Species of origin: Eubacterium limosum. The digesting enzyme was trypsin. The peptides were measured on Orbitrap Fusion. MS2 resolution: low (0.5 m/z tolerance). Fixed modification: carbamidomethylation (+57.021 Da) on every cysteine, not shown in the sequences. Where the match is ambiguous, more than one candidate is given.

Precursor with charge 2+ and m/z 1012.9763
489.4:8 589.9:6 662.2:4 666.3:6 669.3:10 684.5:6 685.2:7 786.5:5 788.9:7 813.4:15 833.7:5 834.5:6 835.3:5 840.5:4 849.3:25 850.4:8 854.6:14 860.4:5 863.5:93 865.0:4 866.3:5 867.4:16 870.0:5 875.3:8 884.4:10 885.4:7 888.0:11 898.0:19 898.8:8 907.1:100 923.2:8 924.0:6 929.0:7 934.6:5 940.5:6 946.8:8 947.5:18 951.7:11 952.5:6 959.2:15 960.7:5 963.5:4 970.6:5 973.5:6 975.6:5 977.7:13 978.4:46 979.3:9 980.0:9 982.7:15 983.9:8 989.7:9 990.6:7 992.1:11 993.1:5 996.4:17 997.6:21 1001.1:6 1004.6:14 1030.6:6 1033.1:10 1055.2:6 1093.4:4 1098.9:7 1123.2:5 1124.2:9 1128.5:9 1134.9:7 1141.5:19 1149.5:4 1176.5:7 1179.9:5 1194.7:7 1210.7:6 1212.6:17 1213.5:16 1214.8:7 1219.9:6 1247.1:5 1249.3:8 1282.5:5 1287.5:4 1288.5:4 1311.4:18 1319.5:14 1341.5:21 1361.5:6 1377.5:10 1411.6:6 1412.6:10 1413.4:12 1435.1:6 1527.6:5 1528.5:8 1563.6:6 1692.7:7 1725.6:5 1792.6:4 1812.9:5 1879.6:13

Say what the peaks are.
849.3 is y7, 978.4 is y8 +E, 1141.5 is y9 +Y, 1212.6 is y10 +A, 1341.5 is y11 +E, 1412.6 is y12 +A, 1527.6 is y13 +D, 1725.6 is y15 +PT, 863.5 is y15++, 1812.9 is y16 +S, 907.1 is y16++, 963.5 is y17++ +I, 684.5 is b7, 813.4 is b8 +E, 884.4 is b9 +A, 1176.5 is b11 +YE, 1377.5 is b13 +SN, 1563.6 is b14 +W, 1692.7 is b15 +E, 898.0 is y16-H2O++, 666.3 is b7-H2O, 866.3 is b9-H2O, 850.4 is y7 isotope, 885.4 is b9 isotope, 979.3 is y8 isotope, 1213.5 is y10 isotope

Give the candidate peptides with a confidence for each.
VISPTDAEAYESNWEVSK
How sure: firm, 99%

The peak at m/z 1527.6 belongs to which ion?
m/z 1527.6 is y13: the last 13 residues (DAEAYESNWEVSK), charge 1+.